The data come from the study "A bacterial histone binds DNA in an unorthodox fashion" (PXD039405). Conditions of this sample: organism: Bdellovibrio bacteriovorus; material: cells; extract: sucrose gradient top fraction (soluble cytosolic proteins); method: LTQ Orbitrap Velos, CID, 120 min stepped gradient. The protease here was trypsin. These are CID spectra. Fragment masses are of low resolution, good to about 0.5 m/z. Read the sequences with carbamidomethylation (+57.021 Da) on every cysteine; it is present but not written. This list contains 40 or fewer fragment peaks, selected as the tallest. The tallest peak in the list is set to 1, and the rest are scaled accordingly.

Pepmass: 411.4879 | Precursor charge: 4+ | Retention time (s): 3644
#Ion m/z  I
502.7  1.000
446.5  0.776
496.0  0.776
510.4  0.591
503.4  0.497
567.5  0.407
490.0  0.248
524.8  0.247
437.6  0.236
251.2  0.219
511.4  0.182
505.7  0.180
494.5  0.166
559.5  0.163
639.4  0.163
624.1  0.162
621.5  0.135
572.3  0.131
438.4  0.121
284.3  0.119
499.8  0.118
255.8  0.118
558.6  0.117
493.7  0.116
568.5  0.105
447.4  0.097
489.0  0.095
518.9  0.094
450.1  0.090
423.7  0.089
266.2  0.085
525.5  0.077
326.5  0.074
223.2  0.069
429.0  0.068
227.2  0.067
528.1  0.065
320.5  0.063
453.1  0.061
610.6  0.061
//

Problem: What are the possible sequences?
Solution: ASHKPEIQIELLHK, secure

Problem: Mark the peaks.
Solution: 284.3 [y2], 510.4 [y4], 639.4 [y5], 320.5 [y5^2+], 610.6 [y10^2+], 496.0 [y12^3+], 446.5 [b8^2+], 502.7 [b9^2+], 567.5 [b10^2+], 624.1 [b11^2+], 266.2 [y2-H2O], 621.5 [y5-H2O], 511.4 [y4 13C]

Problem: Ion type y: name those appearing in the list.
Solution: y2, y4, y5, y10 and y12.

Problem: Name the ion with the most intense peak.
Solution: Peak at m/z 502.7, assigned b9^2+: the first 9 residues (ASHKPEIQI), charge 2+.